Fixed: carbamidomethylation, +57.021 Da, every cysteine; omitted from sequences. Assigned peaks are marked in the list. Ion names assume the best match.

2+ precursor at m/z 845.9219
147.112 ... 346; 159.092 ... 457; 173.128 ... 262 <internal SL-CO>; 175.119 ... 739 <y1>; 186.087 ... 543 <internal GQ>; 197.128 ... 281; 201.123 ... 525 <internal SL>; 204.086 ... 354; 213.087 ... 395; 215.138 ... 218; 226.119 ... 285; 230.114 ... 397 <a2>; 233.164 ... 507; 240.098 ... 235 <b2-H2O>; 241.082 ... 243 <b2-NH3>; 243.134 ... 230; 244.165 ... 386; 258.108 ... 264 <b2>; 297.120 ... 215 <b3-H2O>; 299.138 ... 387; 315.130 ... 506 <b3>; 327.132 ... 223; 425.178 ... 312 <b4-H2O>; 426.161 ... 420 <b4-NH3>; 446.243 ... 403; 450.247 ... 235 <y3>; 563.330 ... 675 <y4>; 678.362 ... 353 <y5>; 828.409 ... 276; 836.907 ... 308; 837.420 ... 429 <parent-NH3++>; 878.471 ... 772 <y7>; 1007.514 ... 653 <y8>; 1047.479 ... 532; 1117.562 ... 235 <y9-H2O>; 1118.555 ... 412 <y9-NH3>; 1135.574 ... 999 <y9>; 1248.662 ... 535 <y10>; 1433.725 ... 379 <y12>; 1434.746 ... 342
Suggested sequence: QEGQIQESLDLFQR
Estimated confidence: 0.99
PTMs: none; Chemical formula: C72H115N21O26; Calculated monoisotopic mass: 1689.8322 Da; Mass error: -1.8 ppm; Backbone bonds with an ion: 10 of 13; Residues whose order the peaks leave open: Q1-E2, S8-L9, F12-Q13

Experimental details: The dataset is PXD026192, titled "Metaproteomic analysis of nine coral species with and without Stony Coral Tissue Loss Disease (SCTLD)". Conditions of this sample: organism: Dichocoenia stokesii; material: coral nubbin (tissue with skeleton). Digest: trypsin. Analysis was carried out on Orbitrap Fusion Lumos.